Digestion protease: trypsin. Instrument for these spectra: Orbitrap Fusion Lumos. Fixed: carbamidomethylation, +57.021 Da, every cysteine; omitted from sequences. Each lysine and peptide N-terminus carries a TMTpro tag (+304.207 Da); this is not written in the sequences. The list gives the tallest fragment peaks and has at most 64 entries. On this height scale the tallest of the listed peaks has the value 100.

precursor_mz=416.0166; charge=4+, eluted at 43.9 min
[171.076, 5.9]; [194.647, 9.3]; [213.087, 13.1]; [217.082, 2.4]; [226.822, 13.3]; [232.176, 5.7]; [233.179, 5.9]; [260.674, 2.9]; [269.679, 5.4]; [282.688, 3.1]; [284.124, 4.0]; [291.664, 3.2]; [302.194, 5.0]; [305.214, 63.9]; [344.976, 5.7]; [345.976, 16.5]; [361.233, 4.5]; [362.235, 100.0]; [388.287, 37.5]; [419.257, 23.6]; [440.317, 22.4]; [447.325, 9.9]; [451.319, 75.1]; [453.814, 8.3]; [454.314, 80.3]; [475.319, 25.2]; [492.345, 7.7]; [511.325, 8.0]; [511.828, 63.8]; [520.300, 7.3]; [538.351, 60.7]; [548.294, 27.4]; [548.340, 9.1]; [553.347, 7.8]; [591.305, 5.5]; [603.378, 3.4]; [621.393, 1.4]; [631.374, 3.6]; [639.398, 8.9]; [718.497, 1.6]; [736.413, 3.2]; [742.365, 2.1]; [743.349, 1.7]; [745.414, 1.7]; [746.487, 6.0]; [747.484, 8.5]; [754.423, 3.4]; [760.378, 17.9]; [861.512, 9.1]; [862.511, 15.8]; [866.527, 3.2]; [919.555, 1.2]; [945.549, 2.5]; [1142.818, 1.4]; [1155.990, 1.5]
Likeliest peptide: GLKDTSK
Probability: 0.99
Mods: only the fixed ones
Molecular formula: C55[13C]21H132N12[15N]6O21
Monoisotopic mass: 1660.0341 Da
Error: +1.9 ppm
Bond coverage: 6 of 6
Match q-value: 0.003
Precursor neutral mass: 1660.037 Da
Order taken from the database: none
Labelled peaks: internal DT at 217.08, y2-H2O 2+ at 260.67, y2 2+ at 269.68, tag ion at 305.21, b1 at 362.24, a2 at 447.33, y1 at 451.32, b3 2+ at 454.31, b2 at 475.32, b4 2+ at 511.83, y2 at 538.35, internal KD at 548.34, b5-H2O 2+ at 553.35, y3-H2O at 621.39, y3 at 639.40, y4-H2O at 736.41, y4 at 754.42